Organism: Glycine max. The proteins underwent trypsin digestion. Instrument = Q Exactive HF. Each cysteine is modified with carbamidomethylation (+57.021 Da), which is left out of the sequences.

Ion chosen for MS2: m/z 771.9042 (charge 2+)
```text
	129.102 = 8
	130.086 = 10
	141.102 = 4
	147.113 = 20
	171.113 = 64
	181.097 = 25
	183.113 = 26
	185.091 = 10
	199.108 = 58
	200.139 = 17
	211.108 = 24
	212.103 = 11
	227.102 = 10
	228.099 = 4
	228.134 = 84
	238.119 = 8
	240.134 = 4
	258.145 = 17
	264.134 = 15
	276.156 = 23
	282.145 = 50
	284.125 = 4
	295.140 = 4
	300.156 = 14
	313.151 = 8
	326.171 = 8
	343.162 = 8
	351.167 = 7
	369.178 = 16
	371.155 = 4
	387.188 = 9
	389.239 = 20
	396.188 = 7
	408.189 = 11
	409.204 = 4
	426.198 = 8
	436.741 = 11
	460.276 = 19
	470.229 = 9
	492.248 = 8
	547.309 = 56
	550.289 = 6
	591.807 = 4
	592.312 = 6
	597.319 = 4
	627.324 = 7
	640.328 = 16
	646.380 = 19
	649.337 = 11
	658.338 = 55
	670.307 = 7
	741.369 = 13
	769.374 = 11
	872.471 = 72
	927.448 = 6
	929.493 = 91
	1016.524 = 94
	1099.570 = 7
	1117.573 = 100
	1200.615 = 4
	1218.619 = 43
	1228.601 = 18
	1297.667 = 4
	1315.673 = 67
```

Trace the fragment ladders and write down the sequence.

For precursor m/z 771.9042 and charge 2+: neutral mass 1541.794 Da.

y ladder as read from the C-terminus, with water plus a proton (19.018) as the base:
y1 147.113: +128.095 = K
y2 276.156: +129.043 = E
y3 389.239: +113.083 = L/I
y4 460.276: +71.037 = A
y5 547.309: +87.033 = S
y6 646.380: +99.071 = V
y8 872.471: +226.091 = a gap, perhaps E + P
y9 929.493: +57.022 = G
y10 1016.524: +87.031 = S
y11 1117.573: +101.049 = T
y12 1218.619: +101.046 = T
y13 1315.673: +97.054 = P
Last y ion to whole peptide (MH+): 227.13 = a gap, perhaps A + R, or L/I + N, or Q + V

The steps fix <gap 227.13>PTTSG<gap 226.091>VSALEK, where a mass stands for residues that they leave open. Any L could be I.

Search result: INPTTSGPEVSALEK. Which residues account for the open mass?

227.13 = IN (calculated 227.127)
226.091 = PE (calculated 226.095)
Calculated mass 1541.794 Da; observed 1541.794 Da.

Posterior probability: 99%
Assigned peaks: 129.102 y1-H2O; 130.086 y1-NH3; 147.113 y1; 171.113 PT-CO internal; 181.097 PT-H2O internal; 199.108 PT internal; 200.139 a2; 211.108 b2-NH3; 212.103 NP internal; 227.102 PE internal; 228.134 b2; 258.145 y2-H2O; 276.156 y2; 282.145 PTT-H2O internal; 284.125 GPE internal; 295.140 NPT-H2O internal; 300.156 PTT internal; 313.151 NPT internal; 326.171 PEV internal; 343.162 TSGP internal; 371.155 SGPE internal; 387.188 PTTS internal; 389.239 y3; 409.204 b4-NH3; 436.741 y8^2+; 460.276 y4; 547.309 y5; 550.289 y11-H2O^2+; 597.319 PEVSAL internal; 646.380 y6; 649.337 y13-H2O^2+; 658.338 y13^2+; 872.471 y8; 929.493 y9; 1016.524 y10; 1099.570 y11-H2O; 1117.573 y11; 1200.615 y12-H2O; 1218.619 y12; 1297.667 y13-H2O; 1315.673 y13